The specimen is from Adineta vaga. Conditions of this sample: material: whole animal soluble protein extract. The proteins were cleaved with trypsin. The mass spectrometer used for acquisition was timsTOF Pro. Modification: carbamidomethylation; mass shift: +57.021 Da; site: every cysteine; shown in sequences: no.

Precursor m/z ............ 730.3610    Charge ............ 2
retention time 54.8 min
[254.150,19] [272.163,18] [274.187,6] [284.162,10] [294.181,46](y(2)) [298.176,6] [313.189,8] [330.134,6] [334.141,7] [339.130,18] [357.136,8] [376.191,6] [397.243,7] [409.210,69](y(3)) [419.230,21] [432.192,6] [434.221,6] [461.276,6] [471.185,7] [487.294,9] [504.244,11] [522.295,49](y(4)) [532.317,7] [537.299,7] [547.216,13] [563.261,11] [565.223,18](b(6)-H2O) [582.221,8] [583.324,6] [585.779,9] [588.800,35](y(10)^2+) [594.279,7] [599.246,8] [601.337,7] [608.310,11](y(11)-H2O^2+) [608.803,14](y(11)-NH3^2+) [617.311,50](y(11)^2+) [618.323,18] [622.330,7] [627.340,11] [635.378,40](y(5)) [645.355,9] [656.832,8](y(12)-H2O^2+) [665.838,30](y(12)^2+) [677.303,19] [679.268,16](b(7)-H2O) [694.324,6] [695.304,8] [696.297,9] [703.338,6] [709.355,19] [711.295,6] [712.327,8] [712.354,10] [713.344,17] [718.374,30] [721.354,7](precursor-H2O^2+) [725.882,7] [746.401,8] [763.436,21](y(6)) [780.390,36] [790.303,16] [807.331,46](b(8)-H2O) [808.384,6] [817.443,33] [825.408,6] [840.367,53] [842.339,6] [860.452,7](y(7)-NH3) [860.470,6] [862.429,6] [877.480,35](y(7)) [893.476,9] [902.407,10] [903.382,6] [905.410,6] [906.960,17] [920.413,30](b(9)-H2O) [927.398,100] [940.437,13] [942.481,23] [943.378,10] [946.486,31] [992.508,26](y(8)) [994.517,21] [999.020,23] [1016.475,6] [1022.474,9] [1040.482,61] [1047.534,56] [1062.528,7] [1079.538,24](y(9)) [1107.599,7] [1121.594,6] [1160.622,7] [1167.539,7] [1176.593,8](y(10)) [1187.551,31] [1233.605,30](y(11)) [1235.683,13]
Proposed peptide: EPGPSDNQLIDFK
Chance of being right: 0.50
Next best: EPGPSDNQILDFK, probability 0.50
Measured neutral mass: 1458.707 Da
Probable co-eluting peptide: ASIFLSYNECVR, charge 2, m/z 729.86; its peaks: b(3) 272.163, y(2) 274.187, b(4) 419.230, y(3) 434.221, b(5) 532.317, y(4) 563.261, y(5) 677.303, y(6) 840.367, y(7) 927.398, y(8) 1040.482, y(9) 1187.551